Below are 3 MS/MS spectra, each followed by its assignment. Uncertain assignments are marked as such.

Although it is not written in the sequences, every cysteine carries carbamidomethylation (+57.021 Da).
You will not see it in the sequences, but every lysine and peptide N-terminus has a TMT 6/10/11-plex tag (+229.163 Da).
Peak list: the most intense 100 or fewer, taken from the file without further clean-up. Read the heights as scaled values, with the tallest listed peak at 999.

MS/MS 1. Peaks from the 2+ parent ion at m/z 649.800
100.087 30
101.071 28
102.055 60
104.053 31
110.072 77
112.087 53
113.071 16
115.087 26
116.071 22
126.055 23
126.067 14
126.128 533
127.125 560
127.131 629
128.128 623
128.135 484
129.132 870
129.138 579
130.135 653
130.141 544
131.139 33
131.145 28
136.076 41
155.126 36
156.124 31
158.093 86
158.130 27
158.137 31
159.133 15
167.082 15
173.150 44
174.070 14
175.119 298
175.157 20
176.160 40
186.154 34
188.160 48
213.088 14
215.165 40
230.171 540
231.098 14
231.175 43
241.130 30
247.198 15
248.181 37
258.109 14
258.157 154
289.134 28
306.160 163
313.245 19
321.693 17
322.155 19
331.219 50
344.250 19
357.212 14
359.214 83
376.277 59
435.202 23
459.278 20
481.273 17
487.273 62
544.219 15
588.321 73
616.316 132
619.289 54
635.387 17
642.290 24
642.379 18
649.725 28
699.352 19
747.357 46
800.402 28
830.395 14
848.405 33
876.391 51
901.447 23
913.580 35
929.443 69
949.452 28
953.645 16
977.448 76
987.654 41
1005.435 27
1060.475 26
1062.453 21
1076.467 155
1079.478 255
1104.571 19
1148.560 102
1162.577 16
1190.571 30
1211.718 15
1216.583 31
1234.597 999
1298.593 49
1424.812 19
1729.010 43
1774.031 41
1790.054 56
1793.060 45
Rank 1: EQEMTEM[+15.9949]R - toss-up; else EQEM[+15.9949]TEMR - toss-up
Peak identities (best match): 101.071 imm(Q); 102.055 imm(E); 104.053 imm(M); 112.087 imm(R-NH3); 126.128 reporter; 127.125 reporter; 127.131 reporter; 128.128 reporter; 128.135 reporter; 129.132 reporter; 129.138 reporter; 130.135 reporter; 130.141 reporter; 131.139 reporter; 131.145 reporter; 158.093 y1-NH3; 175.119 y1; 230.171 tag ion; 231.175 tag ion isotope; 258.157 y2-CH4SO; 322.155 y2; 331.219 a1; 359.214 b1; 459.278 a2; 487.273 b2; 588.321 a3; 616.316 b3; 619.289 y5-CH4SO; 747.357 b4; 830.395 b5-H2O; 848.405 b5; 876.391 y7-CH4SO; 949.452 a6; 977.448 b6; 1298.593 prec

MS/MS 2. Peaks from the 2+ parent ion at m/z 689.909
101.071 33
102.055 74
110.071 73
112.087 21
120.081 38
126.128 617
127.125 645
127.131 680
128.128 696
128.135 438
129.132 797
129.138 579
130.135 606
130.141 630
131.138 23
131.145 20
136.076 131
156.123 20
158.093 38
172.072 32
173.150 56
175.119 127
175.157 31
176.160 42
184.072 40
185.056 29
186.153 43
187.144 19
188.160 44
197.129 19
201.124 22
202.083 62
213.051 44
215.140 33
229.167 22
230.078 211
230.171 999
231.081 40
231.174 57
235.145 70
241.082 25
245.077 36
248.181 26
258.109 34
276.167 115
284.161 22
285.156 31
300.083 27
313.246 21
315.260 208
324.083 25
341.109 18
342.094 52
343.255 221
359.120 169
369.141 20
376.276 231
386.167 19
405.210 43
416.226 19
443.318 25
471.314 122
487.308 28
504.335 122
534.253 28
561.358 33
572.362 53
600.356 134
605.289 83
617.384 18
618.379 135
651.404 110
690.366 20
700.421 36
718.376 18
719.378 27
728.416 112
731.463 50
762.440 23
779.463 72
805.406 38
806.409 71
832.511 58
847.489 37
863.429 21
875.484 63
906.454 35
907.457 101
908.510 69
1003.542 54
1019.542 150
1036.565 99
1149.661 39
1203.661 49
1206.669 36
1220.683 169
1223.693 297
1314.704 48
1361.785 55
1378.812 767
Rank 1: IQEQFQK - near certain
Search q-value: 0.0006; Order not fixed by the main ion series: none
Peak identities: 101.071 imm(Q); 102.055 imm(E); 120.081 imm(F); 126.128 reporter; 127.125 reporter; 127.131 reporter; 128.128 reporter; 128.135 reporter; 129.132 reporter; 129.138 reporter; 130.135 reporter; 130.141 reporter; 131.138 reporter; 131.145 reporter; 230.171 tag ion; 231.174 tag ion isotope; 315.260 a1; 343.255 b1; 376.276 y1; 386.167 internal QEQ; 443.318 a2; 471.314 b2; 487.308 y2-NH3; 504.335 y2; 572.362 a3; 600.356 b3; 651.404 y3; 700.421 a4; 728.416 b4; 762.440 y4-NH3; 779.463 y4; 847.489 a5; 875.484 b5; 908.510 y5; 1003.542 b6; 1019.542 y6-NH3; 1036.565 y6; 1378.812 prec

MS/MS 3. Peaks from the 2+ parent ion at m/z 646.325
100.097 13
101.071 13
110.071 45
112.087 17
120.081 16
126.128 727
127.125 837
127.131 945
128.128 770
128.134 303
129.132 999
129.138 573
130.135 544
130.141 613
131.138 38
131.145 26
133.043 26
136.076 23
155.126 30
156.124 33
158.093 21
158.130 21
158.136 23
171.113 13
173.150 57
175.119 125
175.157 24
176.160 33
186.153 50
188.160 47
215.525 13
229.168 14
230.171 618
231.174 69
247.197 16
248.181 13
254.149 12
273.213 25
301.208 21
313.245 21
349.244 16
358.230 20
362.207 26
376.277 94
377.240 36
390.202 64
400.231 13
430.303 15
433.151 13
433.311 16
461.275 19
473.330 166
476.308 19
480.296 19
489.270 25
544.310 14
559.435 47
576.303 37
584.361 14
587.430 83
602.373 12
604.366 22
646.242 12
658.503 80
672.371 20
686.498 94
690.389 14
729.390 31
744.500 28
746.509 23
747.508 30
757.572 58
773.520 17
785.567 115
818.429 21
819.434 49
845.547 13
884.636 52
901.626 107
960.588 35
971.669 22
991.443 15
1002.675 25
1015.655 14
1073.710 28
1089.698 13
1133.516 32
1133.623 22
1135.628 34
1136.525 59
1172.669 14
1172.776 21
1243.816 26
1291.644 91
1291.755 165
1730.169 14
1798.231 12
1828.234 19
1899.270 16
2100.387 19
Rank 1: AGWQGLCDR - very likely
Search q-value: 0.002; Order not fixed by the main ion series: L6-D8
Peak identities: 101.071 imm(Q); 112.087 imm(R-NH3); 126.128 reporter; 127.125 reporter; 127.131 reporter; 128.128 reporter; 128.134 reporter; 129.132 reporter; 129.138 reporter; 130.135 reporter; 130.141 reporter; 131.138 reporter; 131.145 reporter; 133.043 imm(C(cam)); 158.093 y1-NH3; 175.119 y1; 230.171 tag ion; 231.174 tag ion isotope; 273.213 a1; 301.208 b1; 358.230 b2; 433.151 y3-NH3; 544.310 b3; 672.371 b4; 729.390 b5; 991.443 y8; 1291.644 prec

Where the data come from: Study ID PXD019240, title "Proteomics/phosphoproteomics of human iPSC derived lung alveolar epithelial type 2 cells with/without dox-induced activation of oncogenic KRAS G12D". The sample derives from Homo sapiens. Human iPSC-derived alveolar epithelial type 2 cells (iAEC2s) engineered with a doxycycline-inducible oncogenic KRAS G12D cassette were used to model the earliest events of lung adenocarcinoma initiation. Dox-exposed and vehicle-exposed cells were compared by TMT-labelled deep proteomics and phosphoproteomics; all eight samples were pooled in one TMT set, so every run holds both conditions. Digestion protease: trypsin. Source instrument: Q Exactive HF-X. The peak lists were processed by MaxQuant, which moves fragments of known charge to their 1+ m/z.